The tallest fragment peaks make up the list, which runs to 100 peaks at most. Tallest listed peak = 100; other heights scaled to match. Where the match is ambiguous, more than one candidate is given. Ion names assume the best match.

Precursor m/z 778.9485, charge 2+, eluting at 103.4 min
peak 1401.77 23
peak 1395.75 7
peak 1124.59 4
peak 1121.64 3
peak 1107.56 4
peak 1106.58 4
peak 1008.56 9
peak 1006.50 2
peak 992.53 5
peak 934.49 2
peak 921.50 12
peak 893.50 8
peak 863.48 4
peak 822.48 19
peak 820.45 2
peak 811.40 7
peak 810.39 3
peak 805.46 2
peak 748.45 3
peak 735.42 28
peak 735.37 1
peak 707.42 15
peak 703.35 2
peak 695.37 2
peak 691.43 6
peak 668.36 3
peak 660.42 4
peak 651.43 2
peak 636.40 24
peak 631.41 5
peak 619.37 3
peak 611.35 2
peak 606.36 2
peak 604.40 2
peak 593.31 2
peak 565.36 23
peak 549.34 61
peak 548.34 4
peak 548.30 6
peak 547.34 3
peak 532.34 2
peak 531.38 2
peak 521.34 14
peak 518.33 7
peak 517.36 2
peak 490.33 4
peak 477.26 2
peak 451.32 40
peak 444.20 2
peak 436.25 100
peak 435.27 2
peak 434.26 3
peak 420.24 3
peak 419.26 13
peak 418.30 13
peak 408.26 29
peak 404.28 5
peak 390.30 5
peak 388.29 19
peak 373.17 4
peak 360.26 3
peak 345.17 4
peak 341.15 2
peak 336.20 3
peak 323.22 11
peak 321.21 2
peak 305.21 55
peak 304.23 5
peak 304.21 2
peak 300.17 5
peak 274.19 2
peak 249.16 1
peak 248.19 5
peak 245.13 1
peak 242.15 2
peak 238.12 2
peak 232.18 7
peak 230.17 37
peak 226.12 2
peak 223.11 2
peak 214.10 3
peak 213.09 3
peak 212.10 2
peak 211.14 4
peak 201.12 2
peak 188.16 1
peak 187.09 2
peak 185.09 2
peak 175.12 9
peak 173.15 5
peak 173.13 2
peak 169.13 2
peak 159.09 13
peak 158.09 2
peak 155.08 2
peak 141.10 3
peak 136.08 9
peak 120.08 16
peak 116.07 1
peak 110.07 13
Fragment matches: 451.32 is y1, 565.36 is y2, 636.40 is y3, 822.48 is y4, 1008.56 is y5, 1121.64 is y6, 436.25 is b1, 549.34 is b2, 735.42 is b3, 921.50 is b4, 992.53 is b5, 1106.58 is b6, 548.34 is y2-NH3, 619.37 is y3-NH3, 805.46 is y4-NH3, 408.26 is a1, 521.34 is a2, 707.42 is a3, 893.50 is a4, 300.17 is int. IW, 345.17 is int. WW-CO, 373.17 is int. WW, 444.20 is int. WWA, 159.09 is imm(W), 305.21 is tag ion
Rank 1: [+304.2071]-MIWWANK[+304.2071], almost certain
Chemical formula: C62[13C]14H115N13[15N]4O15S
Calculated monoisotopic mass: 1555.8830 Da
Mass error: -0.4 ppm
Intensity explained: 57%
Backbone bonds with an ion: 6 of 6
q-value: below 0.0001
Protein match: Stalled ribosome sensor GCN1 (Gcn1, E9PVA8)
Residues: 2573-2579
Protein's organism: Mus musculus
Precursor neutral mass: 1555.882 Da
Residues the ladder does not order: none

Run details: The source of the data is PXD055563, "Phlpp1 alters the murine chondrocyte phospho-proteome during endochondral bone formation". Taxonomy: Mus musculus. Protein cleavage by trypsin. The spectra were recorded on Orbitrap Fusion Lumos.